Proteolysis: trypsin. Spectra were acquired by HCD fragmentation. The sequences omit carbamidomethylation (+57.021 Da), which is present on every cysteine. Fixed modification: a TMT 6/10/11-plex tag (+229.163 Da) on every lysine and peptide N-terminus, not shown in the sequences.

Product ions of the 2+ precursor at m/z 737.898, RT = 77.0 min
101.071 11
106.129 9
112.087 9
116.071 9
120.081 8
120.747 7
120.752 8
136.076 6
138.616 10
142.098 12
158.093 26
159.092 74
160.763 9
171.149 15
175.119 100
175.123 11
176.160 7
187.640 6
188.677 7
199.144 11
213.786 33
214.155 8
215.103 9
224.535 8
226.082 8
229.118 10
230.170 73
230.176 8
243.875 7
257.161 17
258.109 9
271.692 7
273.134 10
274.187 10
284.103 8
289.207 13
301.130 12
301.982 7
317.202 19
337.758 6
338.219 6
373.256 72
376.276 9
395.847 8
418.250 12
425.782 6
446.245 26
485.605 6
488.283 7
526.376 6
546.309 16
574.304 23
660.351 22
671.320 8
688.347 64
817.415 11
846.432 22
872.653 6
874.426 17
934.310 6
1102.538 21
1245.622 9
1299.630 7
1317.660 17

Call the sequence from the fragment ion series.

Converting the precursor at m/z 737.898 (2+) to neutral mass gives 1473.781 Da.

y series from the C-terminal end, starting value H2O + H+ (19.018):
y1 175.119: +156.101 = R
y2 274.187: +99.068 = V
y3 373.256: +99.069 = V
y4 488.283: +115.027 = D
Mass difference, last y ion to MH+: 986.51 = a gap, left open

b series from the N-terminal end, starting value H+ (1.007):
b1 317.202: +316.195 = S with the terminal +229.16
b2 446.245: +129.043 = E
b3 574.304: +128.059 = Q
b4 688.347: +114.043 = N
b5 874.426: +186.079 = W
b7 1102.538: +228.112 = a gap that may be D + L/I, or E + V, or M + P (this step gives no order)
From the last b ion up to MH+ less water: 354.24 = a gap, left open

b 874.426 plus y 488.283 differs from the neutral mass plus two protons by 113.09 = L/I

SEQNWIDVVR is the matched peptide, and its calculated mass is 1473.778 Da. Note that the steps do not separate L from I.

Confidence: near certain
Peak labels: 175.119 (y1+); 274.187 (y2+); 373.256 (y3+); 488.283 (y4+); 317.202 (b1+); 446.245 (b2+); 574.304 (b3+); 688.347 (b4+); 874.426 (b5+); 1102.538 (b7+); 158.093 (y1-NH3+); 257.161 (y2-NH3+); 671.320 (b4-NH3+); 289.207 (a1+); 418.250 (a2+); 546.309 (a3+); 660.351 (a4+); 846.432 (a5+); 171.149 (internal VV-CO); 199.144 (internal VV); 215.103 (internal DV); 229.118 (internal ID); 258.109 (internal EQ); 273.134 (internal NW-CO); 301.130 (internal NW); 101.071 (Q immonium); 112.087 (R-NH3 immonium); 159.092 (W immonium); 230.170 (intact tag)